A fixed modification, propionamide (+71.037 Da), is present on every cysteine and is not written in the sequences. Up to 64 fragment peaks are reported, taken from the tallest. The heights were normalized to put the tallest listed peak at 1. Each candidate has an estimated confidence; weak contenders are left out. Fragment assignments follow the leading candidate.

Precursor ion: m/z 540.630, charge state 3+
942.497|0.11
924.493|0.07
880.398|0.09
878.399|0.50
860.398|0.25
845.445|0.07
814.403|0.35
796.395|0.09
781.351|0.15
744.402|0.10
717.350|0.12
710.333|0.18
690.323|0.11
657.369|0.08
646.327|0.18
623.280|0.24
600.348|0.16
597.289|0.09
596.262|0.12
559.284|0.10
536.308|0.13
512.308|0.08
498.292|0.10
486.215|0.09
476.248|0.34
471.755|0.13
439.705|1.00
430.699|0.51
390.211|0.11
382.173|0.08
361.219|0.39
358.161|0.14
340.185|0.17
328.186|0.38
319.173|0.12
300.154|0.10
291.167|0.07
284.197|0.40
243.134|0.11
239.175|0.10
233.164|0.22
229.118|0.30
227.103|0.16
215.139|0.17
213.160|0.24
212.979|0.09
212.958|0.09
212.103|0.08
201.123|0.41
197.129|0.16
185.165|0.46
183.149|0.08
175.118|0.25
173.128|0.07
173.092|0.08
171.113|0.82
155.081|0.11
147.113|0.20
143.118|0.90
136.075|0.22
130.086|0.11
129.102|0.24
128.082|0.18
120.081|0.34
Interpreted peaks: 175.118 (y1); 319.173 (y3); 390.211 (y4); 471.755 (y10^2); 600.348 (y6); 657.369 (y7); 744.402 (y8); 845.445 (y9); 924.493 (y10-18); 942.497 (y10)
Sequences that fit:
* AAPELPVPTSGPLAGSR	90%
Molecular formula: C71H118N20O23
Intensity explained: 9%
Backbone bonds with an ion: 8 of 16
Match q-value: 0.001
From protein: V-type proton ATPase subunit B, brain isoform (ATP6V1B2, P31408)

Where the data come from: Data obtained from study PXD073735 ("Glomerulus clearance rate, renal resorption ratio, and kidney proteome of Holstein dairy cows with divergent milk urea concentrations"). Sample species: Bos taurus. Sample conditions: strain: German Holstein; material: kidney cortex and medulla; medium: total mixed ration, 15% crude protein. Protein cleavage by trypsin. MS/MS acquired on Q Exactive HF.